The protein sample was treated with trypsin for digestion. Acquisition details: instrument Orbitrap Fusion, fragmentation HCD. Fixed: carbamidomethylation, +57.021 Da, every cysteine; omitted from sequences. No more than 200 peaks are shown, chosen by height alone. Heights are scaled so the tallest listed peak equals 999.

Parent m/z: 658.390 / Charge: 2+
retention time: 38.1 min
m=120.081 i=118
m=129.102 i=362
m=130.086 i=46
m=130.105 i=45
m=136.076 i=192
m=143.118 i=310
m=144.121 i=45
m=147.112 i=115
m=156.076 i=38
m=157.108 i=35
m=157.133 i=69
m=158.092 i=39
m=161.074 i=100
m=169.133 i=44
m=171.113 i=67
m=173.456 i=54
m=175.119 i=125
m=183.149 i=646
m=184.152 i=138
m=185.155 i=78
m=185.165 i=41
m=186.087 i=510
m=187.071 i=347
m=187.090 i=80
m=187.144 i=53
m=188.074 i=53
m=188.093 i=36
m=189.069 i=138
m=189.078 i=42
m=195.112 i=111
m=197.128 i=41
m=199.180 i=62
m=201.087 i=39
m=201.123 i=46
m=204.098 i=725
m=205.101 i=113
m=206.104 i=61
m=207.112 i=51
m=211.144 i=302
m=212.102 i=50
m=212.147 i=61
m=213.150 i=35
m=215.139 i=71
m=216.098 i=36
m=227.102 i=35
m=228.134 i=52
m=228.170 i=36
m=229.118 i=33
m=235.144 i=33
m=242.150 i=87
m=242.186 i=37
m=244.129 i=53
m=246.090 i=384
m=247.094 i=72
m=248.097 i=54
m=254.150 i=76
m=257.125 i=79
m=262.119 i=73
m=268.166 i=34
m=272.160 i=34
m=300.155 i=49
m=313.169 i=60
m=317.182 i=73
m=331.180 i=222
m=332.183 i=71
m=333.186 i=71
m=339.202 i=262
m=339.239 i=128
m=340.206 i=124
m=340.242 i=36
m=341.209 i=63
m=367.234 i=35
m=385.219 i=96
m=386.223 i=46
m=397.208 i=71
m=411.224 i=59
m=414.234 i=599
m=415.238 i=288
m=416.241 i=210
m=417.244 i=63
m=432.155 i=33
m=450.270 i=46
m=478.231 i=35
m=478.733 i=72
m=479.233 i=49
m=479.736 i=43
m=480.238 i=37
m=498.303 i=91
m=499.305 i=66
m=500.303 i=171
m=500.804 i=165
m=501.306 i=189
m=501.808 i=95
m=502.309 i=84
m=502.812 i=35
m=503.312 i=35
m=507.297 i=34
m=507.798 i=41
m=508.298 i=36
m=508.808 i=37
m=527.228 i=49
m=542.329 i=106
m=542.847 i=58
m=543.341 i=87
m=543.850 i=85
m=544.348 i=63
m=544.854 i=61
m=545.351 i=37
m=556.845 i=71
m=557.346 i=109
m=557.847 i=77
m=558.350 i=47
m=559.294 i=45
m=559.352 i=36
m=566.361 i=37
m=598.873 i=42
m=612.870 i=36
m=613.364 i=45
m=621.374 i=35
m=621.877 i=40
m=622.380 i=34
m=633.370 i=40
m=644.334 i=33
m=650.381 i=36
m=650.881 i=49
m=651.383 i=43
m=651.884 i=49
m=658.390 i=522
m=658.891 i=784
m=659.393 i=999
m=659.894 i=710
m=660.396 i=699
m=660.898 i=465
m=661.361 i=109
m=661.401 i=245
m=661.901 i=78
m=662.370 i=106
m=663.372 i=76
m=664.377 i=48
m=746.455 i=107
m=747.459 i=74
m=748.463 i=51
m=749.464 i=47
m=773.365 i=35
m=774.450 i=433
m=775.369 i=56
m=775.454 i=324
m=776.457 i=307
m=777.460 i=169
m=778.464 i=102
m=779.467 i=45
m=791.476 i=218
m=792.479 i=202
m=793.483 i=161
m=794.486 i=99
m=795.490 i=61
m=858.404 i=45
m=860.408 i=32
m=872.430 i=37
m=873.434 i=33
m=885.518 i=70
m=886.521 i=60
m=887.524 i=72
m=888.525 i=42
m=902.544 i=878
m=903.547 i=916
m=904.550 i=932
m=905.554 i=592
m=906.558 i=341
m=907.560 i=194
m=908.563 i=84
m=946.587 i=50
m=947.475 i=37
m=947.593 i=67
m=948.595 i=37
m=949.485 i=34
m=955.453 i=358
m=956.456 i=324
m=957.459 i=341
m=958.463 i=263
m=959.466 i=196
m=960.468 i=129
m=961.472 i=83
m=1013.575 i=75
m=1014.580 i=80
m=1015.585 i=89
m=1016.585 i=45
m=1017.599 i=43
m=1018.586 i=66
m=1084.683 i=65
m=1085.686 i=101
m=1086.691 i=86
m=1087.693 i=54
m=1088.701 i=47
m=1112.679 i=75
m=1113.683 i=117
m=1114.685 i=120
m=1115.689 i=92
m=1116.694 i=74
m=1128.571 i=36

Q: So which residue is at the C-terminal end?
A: Residue: glycine (G).

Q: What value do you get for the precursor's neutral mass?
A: Taking the proton mass 1.00728 off the m/z and then multiplying by 2 gives 1314.765 Da.

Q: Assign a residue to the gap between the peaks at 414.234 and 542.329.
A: Gap 128.095: lysine (K), residue mass 128.095.

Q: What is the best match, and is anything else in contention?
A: RVEIYLKPIQG (0.99)

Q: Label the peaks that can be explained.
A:
204.098 → y2
317.182 → y3
414.234 → y4
542.329 → y5
385.219 → b3
498.303 → b4
661.361 → b5
774.450 → b6
902.544 → b7
500.303 → b8²⁺
1112.679 → b9
556.845 → b9²⁺
186.087 → y2-H2O
187.071 → y2-NH3
300.155 → y3-NH3
397.208 → y4-NH3
644.334 → b5-NH3
885.518 → b7-NH3
633.370 → a5
746.455 → a6
1084.683 → a9
658.390 → precursor²⁺
339.202 → int(PIQ)
339.239 → int(LKP)
136.076 → immonium Y
187.090 → y2-H2O isotope
188.074 → y2-NH3 isotope
205.101 → y2 isotope
340.206 → int(PIQ) isotope
340.242 → int(LKP) isotope
341.209 → int(PIQ) 2nd isotope
386.223 → b3 isotope
415.238 → y4 isotope
500.804 → b8²⁺ isotope
501.306 → b8²⁺ 2nd isotope
501.808 → b8²⁺ 3rd isotope
658.891 → precursor²⁺ isotope
659.393 → precursor²⁺ 2nd isotope
659.894 → precursor²⁺ 3rd isotope
747.459 → a6 isotope
748.463 → a6 2nd isotope
749.464 → a6 3rd isotope
775.454 → b6 isotope
776.457 → b6 2nd isotope
777.460 → b6 3rd isotope
886.521 → b7-NH3 isotope
903.547 → b7 isotope
904.550 → b7 2nd isotope
905.554 → b7 3rd isotope

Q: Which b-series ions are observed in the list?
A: b3, b4, b5, b6, b7, b8 and b9.